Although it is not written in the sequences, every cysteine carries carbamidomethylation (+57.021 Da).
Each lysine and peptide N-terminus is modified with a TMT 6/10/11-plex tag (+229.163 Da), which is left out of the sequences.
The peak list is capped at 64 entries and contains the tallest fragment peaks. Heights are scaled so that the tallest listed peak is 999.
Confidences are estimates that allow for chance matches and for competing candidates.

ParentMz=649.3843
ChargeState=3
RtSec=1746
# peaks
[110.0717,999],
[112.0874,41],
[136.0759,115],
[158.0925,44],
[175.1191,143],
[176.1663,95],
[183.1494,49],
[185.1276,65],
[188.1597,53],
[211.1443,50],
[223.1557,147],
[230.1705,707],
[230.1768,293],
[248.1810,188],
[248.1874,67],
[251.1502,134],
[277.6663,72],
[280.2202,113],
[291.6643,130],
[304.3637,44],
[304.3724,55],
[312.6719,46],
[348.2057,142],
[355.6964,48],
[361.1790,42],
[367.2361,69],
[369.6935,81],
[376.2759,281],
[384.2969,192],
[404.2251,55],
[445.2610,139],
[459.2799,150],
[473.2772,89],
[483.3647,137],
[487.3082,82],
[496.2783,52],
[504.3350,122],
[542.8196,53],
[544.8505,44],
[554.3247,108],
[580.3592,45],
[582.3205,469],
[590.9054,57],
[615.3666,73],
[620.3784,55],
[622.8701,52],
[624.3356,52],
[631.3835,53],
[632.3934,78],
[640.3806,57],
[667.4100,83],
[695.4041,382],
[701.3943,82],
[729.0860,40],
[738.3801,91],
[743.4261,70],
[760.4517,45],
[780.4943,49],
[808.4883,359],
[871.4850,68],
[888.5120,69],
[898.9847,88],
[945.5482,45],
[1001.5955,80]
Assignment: SQHLLHLQQQQK, firm, 99%
Elemental formula: C80[13C]8H146N24[15N]2O23 | Monoisotopic mass: 1945.1263 Da | Source protein: mRNA decay activator protein ZFP36L2 (ZFP36L2, P47974) | Protein positions: 131-142 | Organism: Homo sapiens | Measured neutral mass: 1945.131 Da | Residues whose order the peaks leave open: S1-Q2
Fragment annotation:
| m/z | ion |
|---|---|
| 110.0717 | immonium H |
| 223.1557 | int HL-CO |
| 230.1705 | whole tag |
| 251.1502 | int HL |
| 291.6643 | b(3)(2+) |
| 348.2057 | b(4)(2+) |
| 376.2759 | y(1) |
| 445.2610 | b(2) |
| 473.2772 | b(6)(2+) |
| 487.3082 | y(2)-NH3 |
| 504.3350 | y(2) |
| 554.3247 | a(3) |
| 582.3205 | b(3) |
| 615.3666 | y(3)-NH3 |
| 632.3934 | y(3) |
| 667.4100 | a(4) |
| 695.4041 | b(4) |
| 743.4261 | y(4)-NH3 |
| 760.4517 | y(4) |
| 780.4943 | a(5) |
| 808.4883 | b(5) |
| 871.4850 | y(5)-NH3 |
| 888.5120 | y(5) |
| 945.5482 | b(6) |
| 1001.5955 | y(6) |

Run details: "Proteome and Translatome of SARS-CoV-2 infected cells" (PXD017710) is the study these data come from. Derived from Homo sapiens. The sample: run type: fraction series; material: cells; fraction: 8. The peptides come from proteins digested with trypsin. MS instrument: Q Exactive HF | fragmentation: HCD.